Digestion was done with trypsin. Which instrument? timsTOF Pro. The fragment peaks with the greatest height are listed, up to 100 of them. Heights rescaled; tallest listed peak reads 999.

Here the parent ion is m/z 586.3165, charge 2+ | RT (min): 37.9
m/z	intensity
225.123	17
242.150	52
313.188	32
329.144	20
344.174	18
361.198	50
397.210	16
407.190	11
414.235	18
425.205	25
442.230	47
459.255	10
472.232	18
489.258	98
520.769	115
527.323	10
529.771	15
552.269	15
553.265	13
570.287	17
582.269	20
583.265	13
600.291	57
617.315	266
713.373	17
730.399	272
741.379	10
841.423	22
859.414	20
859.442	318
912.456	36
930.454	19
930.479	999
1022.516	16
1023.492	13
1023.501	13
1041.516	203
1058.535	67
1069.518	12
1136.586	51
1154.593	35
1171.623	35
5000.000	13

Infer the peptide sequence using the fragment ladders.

The precursor sits at m/z 586.3165 with charge 2+, so the neutral mass is 1170.618 Da.

y ions read from the C-terminal end; the starting point is water plus a proton (19.018):
y2 361.198: +342.180 = a gap that could be R + W
y3 489.258: +128.060 = Q
y4 617.315: +128.057 = Q
y5 730.399: +113.084 = L/I
y6 859.442: +129.043 = E
y7 930.479: +71.037 = A
y8 1058.535: +128.056 = Q
From the last y ion to the whole peptide (MH+): 113.09 = L/I

Stepping through the b ions from the N-terminus, beginning from a proton (1.007):
b2 242.150: +241.143 = a gap that could be L/I + Q
b3 313.188: +71.038 = A
b4 442.230: +129.042 = E

Result: LQAELQQ<gap 342.180>, incomplete where a mass is shown. Mass does not tell L from I, so L stands for either.

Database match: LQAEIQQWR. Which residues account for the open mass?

- WR: calculated 342.180, observed 342.180
Calculated mass 1170.615 Da; observed 1170.618 Da.

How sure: 0.99
Peak assignments:
  930.479 y7
  859.442 y6
  730.399 y5
  617.315 y4
  1041.516 y8-NH3
  520.769 y8-H2O++
  489.258 y3
  1058.535 y8
  600.291 y4-NH3
  242.150 b2
  361.198 y2
  442.230 b4
  1171.623 prec
  313.188 b3
  425.205 b4-NH3
  841.423 y6-H2O
  329.144 int. QAE
  344.174 y2-NH3
  472.232 y3-NH3
  414.235 a4
  713.373 y5-NH3
  225.123 b2-NH3
  529.771 y8++